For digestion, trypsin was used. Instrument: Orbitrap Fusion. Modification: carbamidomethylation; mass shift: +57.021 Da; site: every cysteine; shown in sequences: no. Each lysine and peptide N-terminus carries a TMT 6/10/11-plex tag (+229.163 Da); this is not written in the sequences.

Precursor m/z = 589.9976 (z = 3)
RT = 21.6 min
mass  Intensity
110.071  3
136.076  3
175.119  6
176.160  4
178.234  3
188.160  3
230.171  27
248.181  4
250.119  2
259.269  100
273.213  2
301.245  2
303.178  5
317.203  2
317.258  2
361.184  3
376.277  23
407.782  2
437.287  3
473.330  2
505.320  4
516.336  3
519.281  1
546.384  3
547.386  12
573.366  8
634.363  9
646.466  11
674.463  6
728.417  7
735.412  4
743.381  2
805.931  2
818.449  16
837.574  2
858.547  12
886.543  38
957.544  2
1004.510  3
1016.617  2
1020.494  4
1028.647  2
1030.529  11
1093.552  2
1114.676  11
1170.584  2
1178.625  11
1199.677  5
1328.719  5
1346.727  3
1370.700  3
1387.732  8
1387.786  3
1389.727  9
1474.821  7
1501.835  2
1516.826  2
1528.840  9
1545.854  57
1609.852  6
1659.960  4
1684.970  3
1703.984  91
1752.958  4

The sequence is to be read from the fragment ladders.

In neutral form, the 3+ precursor at m/z 589.9976 has a mass of 1766.971 Da.

y ions, from the C-terminus, starting at water plus a proton (19.018):
y1 376.277: +357.259 = K(+229.16)
y2 505.320: +129.043 = E
y3 634.363: +129.043 = E
y4 735.412: +101.049 = T
Last y -> MH+ (whole peptide): 1032.57 = a gap, left open

Reading the b ions from the N-terminus, with a proton (1.007) as the start:
b1 317.203: +316.196 = S with the terminal +229.16
b2 674.463: +357.260 = K(+229.16)
b4 886.543: +212.080 = a gap that could be D + P

Between the cleavages of b 886.543 and y 735.412, by the precursor mass: 147.03 = M(+15.99)

From these steps alone: SK[212.080]M(ox)TEEK.

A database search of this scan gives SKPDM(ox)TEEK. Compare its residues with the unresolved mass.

212.080 = PD (calculated 212.080)
Its calculated mass is 1766.969 Da, and the precursor gives 1766.971.

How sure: very high, 99%
Fragment annotation: 376.277 is y1 +K, 505.320 is y2 +E, 634.363 is y3 +E, 735.412 is y4 +T, 317.203 is b1 +S, 674.463 is b2 +K, 886.543 is b4 +PD, 818.449 is y5-CH4SO, 1030.529 is y7-CH4SO, 1387.786 is y8-CH4SO, 1199.677 is b7-CH4SO, 1328.719 is b8-CH4SO, 646.466 is a2, 858.547 is a4, 230.171 is whole tag